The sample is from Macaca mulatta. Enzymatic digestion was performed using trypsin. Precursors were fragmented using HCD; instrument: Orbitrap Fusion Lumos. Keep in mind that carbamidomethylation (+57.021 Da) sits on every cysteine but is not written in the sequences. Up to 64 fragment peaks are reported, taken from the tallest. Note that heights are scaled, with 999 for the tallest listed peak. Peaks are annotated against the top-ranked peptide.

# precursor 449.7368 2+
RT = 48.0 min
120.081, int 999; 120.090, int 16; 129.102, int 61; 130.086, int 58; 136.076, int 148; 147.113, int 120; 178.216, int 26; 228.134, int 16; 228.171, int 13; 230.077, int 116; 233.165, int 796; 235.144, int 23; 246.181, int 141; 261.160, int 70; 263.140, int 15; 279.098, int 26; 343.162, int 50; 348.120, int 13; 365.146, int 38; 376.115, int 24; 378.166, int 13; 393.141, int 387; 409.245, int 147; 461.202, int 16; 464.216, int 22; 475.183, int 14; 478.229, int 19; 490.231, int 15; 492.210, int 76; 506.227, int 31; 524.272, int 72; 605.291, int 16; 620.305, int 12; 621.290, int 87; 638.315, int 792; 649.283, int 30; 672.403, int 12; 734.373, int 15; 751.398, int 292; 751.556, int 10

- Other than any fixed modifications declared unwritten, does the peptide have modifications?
  The answer is no.

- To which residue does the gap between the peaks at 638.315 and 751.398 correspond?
  They sit 113.083 apart, and that matches leucine or isoleucine (L/I) (residue mass 113.084).

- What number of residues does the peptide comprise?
  Its length is 7 residues.

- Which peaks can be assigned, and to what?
  120.081: immonium F, 129.102: y(1)-H2O+, 130.086: y(1)-NH3+, 136.076: immonium Y, 147.113: y(1)+, 228.134: int IN, 228.171: y(2)-H2O+, 230.077: int ND, 233.165: a(2)+, 235.144: int YV-CO, 246.181: y(2)+, 261.160: b(2)+, 263.140: int YV, 279.098: int DY, 343.162: int IND, 378.166: int DYV, 393.141: int NDY, 409.245: y(3)+, 490.231: b(4)+, 492.210: int NDYV, 506.227: int INDY, 524.272: y(4)+, 620.305: y(5)-H2O+, 621.290: y(5)-NH3+, 638.315: y(5)+, 734.373: y(6)-NH3+, 751.398: y(6)+

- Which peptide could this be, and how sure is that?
  FINDYVK, probability 99%

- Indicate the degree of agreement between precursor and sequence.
  Error -0.6 ppm vs. calculated m/z 449.7371.

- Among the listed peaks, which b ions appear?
  b2 and b4.

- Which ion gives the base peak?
  m/z: 120.081 | Ion: immonium F | Description: the immonium ion of phenylalanine